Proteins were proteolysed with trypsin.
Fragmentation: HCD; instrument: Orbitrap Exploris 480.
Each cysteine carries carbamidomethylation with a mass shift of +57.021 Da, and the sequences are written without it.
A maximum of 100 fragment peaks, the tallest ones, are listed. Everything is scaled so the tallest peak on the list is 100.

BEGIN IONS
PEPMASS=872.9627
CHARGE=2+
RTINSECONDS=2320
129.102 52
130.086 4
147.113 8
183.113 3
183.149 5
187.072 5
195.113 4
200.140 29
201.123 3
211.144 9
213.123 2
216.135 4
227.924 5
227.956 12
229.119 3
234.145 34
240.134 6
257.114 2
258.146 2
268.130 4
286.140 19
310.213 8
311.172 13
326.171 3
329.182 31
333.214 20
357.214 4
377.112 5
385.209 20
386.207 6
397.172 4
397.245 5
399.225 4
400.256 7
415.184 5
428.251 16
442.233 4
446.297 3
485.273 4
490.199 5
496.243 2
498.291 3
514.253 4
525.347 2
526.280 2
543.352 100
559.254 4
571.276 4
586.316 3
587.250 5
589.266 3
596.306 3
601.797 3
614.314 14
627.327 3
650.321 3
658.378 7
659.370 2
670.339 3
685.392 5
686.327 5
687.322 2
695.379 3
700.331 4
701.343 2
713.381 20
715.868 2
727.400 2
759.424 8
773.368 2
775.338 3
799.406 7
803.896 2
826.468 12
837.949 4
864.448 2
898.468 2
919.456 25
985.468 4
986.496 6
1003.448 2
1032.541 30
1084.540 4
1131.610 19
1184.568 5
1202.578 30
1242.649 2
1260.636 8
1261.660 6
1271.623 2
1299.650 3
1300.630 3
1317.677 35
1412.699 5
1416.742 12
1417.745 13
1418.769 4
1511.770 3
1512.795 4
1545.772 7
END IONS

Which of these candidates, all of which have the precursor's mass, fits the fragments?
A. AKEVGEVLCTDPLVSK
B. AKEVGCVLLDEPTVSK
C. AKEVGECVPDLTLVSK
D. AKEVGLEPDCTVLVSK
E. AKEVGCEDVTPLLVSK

A = AKEVGEVLCTDPLVSK.

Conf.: confident, 99%
Peaks accounted for:
147.113,y1
234.145,y2
333.214,y3
446.297,y4
543.352,y5
658.378,y6
759.424,y7
919.456,y8
1032.541,y9
1131.610,y10
1317.677,y12
1416.742,y13
1545.772,y14
200.140,b2
329.182,b3
428.251,b4
485.273,b5
614.314,b6
713.381,b7
826.468,b8
986.496,b9
1202.578,b11
601.797,b11++
650.321,b12++
1412.699,b13
1511.770,b14
129.102,y1-H2O
130.086,y1-NH3
216.135,y2-H2O
525.347,y5-H2O
1242.649,y11-H2O
183.113,b2-NH3
311.172,b3-H2O
596.306,b6-H2O
695.379,b7-H2O
1184.568,b11-H2O
400.256,a4
685.392,a7
864.448,p-NH3++
183.149,int(PL-CO)
187.072,int(GE)
201.123,int(EV-CO)
211.144,int(PL)
229.119,int(EV)
240.134,int(KE-H2O)
258.146,int(KE)
268.130,int(EVG-H2O)
286.140,int(EVG)
310.213,int(PLV)
326.171,int(DPL)
357.214,int(KEV)
377.112,int(CTD)
385.209,int(VGEV)
397.245,int(PLVS)
399.225,int(GEVL)
415.184,int(EVGE)
490.199,int(LCTD)
1417.745,y13 isotope